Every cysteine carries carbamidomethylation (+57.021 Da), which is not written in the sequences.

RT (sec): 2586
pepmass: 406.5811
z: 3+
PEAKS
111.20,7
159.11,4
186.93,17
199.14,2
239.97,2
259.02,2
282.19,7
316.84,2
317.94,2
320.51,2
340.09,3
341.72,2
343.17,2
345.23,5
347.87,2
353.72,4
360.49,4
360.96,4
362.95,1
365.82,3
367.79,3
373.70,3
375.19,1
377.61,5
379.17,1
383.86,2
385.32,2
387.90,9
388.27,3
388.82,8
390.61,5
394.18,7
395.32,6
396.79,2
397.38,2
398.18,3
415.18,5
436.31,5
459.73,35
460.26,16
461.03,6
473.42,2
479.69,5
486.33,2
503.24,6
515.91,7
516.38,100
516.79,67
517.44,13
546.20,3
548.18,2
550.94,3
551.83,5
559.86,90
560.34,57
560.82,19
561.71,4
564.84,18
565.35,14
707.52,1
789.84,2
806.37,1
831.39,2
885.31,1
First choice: VSLIVCSALKK (confidence 0.99)
Modifications: only the fixed ones
Formula: C54H100N14O15S
Calculated mass: 1216.7213 Da
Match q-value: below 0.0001
Residues the ladder does not order: I4-V5, S7-A8, L9-K11
Assigned peaks:
387.90	y3
546.20	y5
353.72	y6^2
459.73	y8^2
516.38	y9^2
559.86	y10^2
186.93	b2

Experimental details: Sampled organism(s): Escherichia coli. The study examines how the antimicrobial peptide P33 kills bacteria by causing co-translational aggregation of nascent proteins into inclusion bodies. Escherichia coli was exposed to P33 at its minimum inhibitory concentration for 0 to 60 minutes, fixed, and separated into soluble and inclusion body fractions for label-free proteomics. Sample conditions: material: cells. Peptides were generated by digestion with trypsin. Mass spectrometer: LTQ Orbitrap Elite. Fragment masses are of low resolution, good to about 0.5 m/z.